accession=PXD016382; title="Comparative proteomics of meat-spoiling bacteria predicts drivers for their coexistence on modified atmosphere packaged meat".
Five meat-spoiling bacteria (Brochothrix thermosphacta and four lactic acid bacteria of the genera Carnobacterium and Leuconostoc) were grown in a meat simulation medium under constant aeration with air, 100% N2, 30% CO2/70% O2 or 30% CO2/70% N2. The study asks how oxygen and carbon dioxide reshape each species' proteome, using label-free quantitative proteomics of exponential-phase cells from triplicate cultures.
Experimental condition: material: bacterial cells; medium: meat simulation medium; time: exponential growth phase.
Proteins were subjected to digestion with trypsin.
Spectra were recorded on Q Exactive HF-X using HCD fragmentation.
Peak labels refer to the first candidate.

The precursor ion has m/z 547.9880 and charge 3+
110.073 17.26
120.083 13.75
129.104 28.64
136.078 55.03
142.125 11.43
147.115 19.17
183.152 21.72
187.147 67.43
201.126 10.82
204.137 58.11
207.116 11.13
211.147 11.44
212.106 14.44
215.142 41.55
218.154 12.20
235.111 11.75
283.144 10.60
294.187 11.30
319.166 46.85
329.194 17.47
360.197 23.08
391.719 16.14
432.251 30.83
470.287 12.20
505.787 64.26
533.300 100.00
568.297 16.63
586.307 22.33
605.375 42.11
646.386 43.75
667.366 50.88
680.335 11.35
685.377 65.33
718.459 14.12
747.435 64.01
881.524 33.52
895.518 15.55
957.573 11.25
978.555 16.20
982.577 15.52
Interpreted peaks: y1 +K 147.115, y2 +G 204.137, y3 +D 319.166, y4 +I 432.251, y5 +T 533.300, y6 +I 646.386, y7 +T 747.435, y9 +PL 957.573, b2 +YA 235.111, b5 +IHT 586.307, b6 +V 685.377, b7++ +P 391.719, b8 +L 895.518, y1-H2O 129.104, y9-H2O++ 470.287, b5-H2O 568.297, b6-H2O 667.366, b9-H2O 978.555, a2 207.116, PL-CO internal 183.152, LT-CO internal 187.147, TV internal 201.126, PL internal 211.147, LT internal 215.142, immonium H 110.073, immonium Y 136.078
Proposed sequence: YAIHTVPLTITIDGK (0.99)
Formula: C76H124N18O22
Theoretical neutral mass: 1640.9138 Da
Matched intensity: 75%
Cleavages seen: 11 of 14
Order taken from the database: Y1-A2, I3-T5